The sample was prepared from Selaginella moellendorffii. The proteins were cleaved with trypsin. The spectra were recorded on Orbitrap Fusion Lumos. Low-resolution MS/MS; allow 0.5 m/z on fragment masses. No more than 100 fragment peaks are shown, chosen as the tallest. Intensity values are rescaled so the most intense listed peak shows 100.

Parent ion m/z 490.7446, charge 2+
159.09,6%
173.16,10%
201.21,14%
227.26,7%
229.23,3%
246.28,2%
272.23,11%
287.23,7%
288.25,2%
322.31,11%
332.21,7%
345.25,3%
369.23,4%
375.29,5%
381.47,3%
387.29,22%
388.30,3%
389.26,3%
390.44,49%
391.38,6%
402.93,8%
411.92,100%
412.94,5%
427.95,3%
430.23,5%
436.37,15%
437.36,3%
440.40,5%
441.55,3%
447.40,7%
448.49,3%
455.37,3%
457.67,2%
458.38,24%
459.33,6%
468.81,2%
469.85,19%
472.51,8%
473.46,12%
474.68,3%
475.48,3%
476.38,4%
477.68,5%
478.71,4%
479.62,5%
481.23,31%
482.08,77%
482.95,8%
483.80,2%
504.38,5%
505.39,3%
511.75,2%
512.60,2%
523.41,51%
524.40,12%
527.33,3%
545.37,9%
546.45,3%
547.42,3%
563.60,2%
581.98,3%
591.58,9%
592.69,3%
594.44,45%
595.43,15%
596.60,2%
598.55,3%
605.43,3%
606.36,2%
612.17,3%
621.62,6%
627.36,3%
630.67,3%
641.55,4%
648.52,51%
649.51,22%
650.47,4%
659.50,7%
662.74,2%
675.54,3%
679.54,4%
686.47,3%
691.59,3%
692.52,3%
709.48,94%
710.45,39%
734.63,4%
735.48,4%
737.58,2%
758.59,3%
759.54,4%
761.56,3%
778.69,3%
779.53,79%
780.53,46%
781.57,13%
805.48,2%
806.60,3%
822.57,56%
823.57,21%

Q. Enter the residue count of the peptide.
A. Length: 9 residues.

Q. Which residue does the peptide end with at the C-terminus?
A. Arginine, symbol R.

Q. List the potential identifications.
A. {"SALDASNFR": "99%"}

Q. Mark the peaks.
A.
y7^2+	411.92
y6	709.48
precursor-H2O^2+	482.08
y7	822.57
y4	523.41
y5	594.44
y6 M+1	710.45
b5	458.38
b4	387.29
y7 M+1	823.57
y5 M+1	595.43
y3	436.37
y4 M+1	524.40
y2	322.31
b3	272.23
b6	545.37
y7-H2O^2+	402.93
b7	659.50
b5 M+1	459.33
b5-H2O	440.40
b4 M+1	388.30
b6 M+1	546.45
y3 M+1	437.36
b6-H2O	527.33
y7-NH3	805.48

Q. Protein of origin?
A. Glucan endo-1,3-beta-D-glucosidase (SELMODRAFT_233178, D8S5L2), residues 133 to 141; number of other genes with the same peptide: 1.

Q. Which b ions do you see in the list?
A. b3, b4, b5, b6 and b7.

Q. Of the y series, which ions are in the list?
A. y2, y3, y4, y5, y6 and y7.